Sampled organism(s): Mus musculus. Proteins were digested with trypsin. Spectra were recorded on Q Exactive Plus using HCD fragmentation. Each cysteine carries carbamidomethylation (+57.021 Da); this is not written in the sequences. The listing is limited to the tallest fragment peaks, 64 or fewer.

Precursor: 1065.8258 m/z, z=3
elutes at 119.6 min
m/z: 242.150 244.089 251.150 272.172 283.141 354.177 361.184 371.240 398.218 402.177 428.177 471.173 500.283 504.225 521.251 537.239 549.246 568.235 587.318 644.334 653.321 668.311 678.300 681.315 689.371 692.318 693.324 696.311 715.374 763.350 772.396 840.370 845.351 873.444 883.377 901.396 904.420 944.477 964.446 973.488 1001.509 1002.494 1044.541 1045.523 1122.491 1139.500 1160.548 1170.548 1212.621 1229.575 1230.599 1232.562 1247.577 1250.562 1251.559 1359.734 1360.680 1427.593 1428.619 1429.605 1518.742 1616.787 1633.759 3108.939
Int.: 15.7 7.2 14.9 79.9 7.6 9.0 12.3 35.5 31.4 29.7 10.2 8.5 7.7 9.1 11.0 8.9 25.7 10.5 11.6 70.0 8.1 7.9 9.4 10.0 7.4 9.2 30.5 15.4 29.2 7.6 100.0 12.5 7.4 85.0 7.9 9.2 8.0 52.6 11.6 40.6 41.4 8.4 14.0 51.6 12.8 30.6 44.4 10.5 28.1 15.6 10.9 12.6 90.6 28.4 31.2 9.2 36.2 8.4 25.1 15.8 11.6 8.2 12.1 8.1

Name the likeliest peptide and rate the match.
SGAWFFGSGPQQPSQDGTLSDTATGAGSEVPR (99%)

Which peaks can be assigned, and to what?
- 272.172: y2
- 371.240: y3
- 500.283: y4
- 587.318: y5
- 644.334: y6
- 715.374: y7
- 772.396: y8
- 873.444: y9
- 944.477: y10
- 1045.523: y11
- 1160.548: y12
- 1247.577: y13
- 1360.680: y14
- 1518.742: y16
- 1633.759: y17
- 402.177: b4
- 549.246: b5
- 696.311: b6
- 840.370: b8
- 1122.491: b11
- 1250.562: b12
- 1229.575: y13-H2O
- 964.446: y20-H2O^2+
- 678.300: b6-H2O
- 1232.562: b12-H2O
- 521.251: a5
- 283.141: internal GPQ
- 354.177: internal PQQ
- 428.177: internal PSQD
- 1251.559: b12 13C